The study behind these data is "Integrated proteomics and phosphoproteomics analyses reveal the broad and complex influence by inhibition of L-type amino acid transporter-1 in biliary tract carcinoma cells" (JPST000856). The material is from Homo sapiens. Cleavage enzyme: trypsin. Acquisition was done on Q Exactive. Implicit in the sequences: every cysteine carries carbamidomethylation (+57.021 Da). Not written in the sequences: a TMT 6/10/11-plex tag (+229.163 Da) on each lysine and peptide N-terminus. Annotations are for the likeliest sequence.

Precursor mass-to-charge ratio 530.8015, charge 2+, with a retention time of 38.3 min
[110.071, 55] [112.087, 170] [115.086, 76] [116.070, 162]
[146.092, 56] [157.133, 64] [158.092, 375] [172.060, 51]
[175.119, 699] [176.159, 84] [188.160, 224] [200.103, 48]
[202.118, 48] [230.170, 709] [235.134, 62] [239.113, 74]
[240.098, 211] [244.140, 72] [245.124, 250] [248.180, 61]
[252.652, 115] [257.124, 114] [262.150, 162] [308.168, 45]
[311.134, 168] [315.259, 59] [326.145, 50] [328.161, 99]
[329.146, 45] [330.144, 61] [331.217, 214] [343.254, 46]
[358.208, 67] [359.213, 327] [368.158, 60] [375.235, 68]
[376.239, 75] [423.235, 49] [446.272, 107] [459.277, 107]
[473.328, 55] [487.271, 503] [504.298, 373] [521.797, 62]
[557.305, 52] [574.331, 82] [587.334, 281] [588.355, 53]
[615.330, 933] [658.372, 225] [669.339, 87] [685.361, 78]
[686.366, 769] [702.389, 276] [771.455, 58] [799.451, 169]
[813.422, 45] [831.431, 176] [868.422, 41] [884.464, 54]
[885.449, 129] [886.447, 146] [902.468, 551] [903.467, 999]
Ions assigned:
mz,ion
175.119,y1
262.150,y2
375.235,y3
446.272,y4
574.331,y5
702.389,y6
359.213,b1
487.271,b2
615.330,b3
686.366,b4
799.451,b5
158.092,y1-NH3
244.140,y2-H2O
245.124,y2-NH3
358.208,y3-NH3
557.305,y5-NH3
685.361,y6-NH3
669.339,b4-NH3
331.217,a1
459.277,a2
587.334,a3
658.372,a4
771.455,a5
521.797,prec-H2O(2+)
200.103,internal QA
257.124,internal QQ
328.161,internal QQA
112.087,Imm-R-NH3
230.170,cleaved tag
Rank 1: EQQALSR
Conf.: confident
PTMs: only the fixed ones
Calculated monoisotopic mass: 1059.5876 Da
Precursor mass error: +0.8 ppm
From protein: Procollagen galactosyltransferase 1 (COLGALT1, Q8NBJ5)
Neutral mass: 1059.588 Da